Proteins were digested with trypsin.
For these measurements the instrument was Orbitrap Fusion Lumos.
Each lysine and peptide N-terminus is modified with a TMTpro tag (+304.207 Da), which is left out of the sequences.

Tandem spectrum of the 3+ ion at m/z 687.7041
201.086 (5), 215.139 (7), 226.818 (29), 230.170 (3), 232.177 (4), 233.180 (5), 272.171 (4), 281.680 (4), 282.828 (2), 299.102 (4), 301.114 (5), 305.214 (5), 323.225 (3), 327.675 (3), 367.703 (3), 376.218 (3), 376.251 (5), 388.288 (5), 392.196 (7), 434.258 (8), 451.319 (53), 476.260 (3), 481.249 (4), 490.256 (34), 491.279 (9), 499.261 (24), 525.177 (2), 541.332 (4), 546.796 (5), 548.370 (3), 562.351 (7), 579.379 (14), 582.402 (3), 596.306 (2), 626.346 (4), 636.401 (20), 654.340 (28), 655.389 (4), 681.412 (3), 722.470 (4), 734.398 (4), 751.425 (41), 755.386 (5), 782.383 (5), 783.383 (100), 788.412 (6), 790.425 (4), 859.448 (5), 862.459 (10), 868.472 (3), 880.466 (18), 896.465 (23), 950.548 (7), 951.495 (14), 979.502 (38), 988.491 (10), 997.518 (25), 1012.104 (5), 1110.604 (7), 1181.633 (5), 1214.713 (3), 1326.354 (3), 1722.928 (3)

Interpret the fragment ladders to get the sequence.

The precursor is at m/z 687.7041, its charge is 3+, and its neutral mass is 2060.090 Da.

The y series is read from the C-terminus and starts from water plus a proton (19.018):
y1 451.319: +432.301 = K(+304.21)
y2 579.379: +128.060 = Q
y3 636.401: +57.022 = G
y4 751.425: +115.024 = D
y5 880.466: +129.041 = E
y6 951.495: +71.029 = A
End of the y ladder to MH+: 1109.60 = residues left unassigned

b-ion ladder, read starting at the N-terminus, from a single proton (1.007):
b1 434.258: +433.251 = E with the terminal +304.21
b2 491.279: +57.021 = G
b3 654.340: +163.061 = Y
b4 783.383: +129.043 = E
b5 896.465: +113.082 = L/I
b6 997.518: +101.053 = T
b7 1110.604: +113.086 = L/I
b8 1181.633: +71.029 = A

It matches EGYEITLAEDGQK, which is 2060.092 Da by calculation. Note that the steps do not separate L from I.

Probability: 99%
Assigned peaks:
| m/z | ion |
|---|---|
| 201.09 | AE internal |
| 215.14 | IT internal |
| 281.68 | y2-17^2+ |
| 301.11 | DGQ internal |
| 305.21 | whole tag |
| 367.70 | y4-17^2+ |
| 376.22 | y4^2+ |
| 434.26 | b1 |
| 451.32 | y1 |
| 476.26 | y6^2+ |
| 491.28 | b2 |
| 562.35 | y2-17 |
| 579.38 | y2 |
| 626.35 | a3 |
| 636.40 | y3 |
| 654.34 | b3 |
| 734.40 | y4-17 |
| 751.43 | y4 |
| 755.39 | a4 |
| 783.38 | b4 |
| 862.46 | y5-18 |
| 868.47 | a5 |
| 880.47 | y5 |
| 896.47 | b5 |
| 951.50 | y6 |
| 979.50 | b6-18 |
| 997.52 | b6 |
| 1110.60 | b7 |
| 1181.63 | b8 |